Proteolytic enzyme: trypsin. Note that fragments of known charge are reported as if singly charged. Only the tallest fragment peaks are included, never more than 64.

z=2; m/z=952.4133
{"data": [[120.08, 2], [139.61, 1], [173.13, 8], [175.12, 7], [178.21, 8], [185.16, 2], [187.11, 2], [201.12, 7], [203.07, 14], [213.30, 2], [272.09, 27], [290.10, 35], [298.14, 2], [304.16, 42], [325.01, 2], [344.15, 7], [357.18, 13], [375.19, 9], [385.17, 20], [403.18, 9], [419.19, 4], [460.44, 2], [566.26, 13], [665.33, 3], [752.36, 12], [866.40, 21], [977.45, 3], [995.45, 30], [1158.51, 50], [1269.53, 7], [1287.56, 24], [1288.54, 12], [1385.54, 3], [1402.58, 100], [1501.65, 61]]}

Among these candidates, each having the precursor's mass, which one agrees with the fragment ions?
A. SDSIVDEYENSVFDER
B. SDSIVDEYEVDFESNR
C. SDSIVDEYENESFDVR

Best fit: A
Looking at matched b and y ions, we get 15 for A, 10 for B and 11 for C.

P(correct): 0.99
Ion assignments:
120.08 → F immonium
173.13 → SI-CO internal
175.12 → y1
187.11 → SV internal
201.12 → SI internal
203.07 → b2
272.09 → b3-H2O
290.10 → b3
304.16 → y2
344.15 → VDE internal
375.19 → a4
385.17 → b4-H2O
403.18 → b4
419.19 → y3
566.26 → y4
665.33 → y5
752.36 → y6
866.40 → y7
995.45 → y8
1158.51 → y9
1269.53 → y10-H2O
1287.56 → y10
1385.54 → y11-NH3
1402.58 → y11
1501.65 → y12